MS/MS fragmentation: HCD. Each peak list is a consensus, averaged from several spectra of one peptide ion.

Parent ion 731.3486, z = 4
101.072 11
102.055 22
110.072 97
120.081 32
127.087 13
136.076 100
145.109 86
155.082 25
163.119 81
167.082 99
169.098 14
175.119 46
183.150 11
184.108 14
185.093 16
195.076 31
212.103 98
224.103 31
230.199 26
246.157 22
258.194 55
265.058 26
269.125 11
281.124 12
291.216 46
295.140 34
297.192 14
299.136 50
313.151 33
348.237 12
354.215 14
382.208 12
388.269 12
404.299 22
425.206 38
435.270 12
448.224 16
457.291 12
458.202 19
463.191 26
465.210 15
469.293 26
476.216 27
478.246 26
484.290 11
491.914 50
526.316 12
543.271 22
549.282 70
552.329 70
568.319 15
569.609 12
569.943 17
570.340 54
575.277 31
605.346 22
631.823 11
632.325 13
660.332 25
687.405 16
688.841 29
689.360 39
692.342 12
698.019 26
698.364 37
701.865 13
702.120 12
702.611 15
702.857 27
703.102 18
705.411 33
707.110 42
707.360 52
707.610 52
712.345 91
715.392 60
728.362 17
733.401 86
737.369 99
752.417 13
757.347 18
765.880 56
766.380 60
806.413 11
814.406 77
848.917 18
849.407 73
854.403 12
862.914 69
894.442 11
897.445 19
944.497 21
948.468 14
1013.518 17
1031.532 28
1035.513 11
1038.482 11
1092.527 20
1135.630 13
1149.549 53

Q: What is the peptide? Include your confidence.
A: [+144.1021]-LPNTYPNSPS[+79.9663]PGPGGLGGSVHYATMAR
Posterior probability: 95%

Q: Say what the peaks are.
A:
  136.076 imm(Y)
  737.369 y15++
  167.082 int(SP-H2O)
  212.103 int(PN)
  110.072 imm(H)
  712.345 y6+
  145.109 cleaved tag
  733.401 b5+
  814.406 y17++
  849.407 y7+
  549.282 y5+
  552.329 b4-H2O+
  715.392 b5-H2O+
  766.380 y16++ 13C
  765.880 y16++
  258.194 b1+
  570.340 b4+
  1149.549 y11+
  491.914 y15+++
  299.136 int(PNS)
  175.119 y1+
  425.206 y7++
  295.140 int(PNT-H2O)
  705.411 a5+
  313.151 int(PNT)
  575.277 y11++
  688.841 y14++
  1031.532 b8+
  476.216 int(PNTY)
  469.293 b3+
  265.058 int(PS[+79.9663])
  478.246 y4+
  230.199 a1+
  155.082 int(PG)
  660.332 y13++
  543.271 y17+++
  246.157 y2+
  944.497 b7+
  1092.527 y10+
  897.445 y19-H3PO4++
  848.917 y18-H3PO4++
  1013.518 b8-H2O+
  728.362 y15-H2O++
  185.093 int(SP)
  184.108 int(PN-CO)
  948.468 y8+
  632.325 y12++ 13C
  127.087 int(PG-CO)
  281.124 int(PNS-H2O)
  382.208 int(PGGLG)
  631.823 y12++
  1035.513 y9+
  269.125 int(GPGG)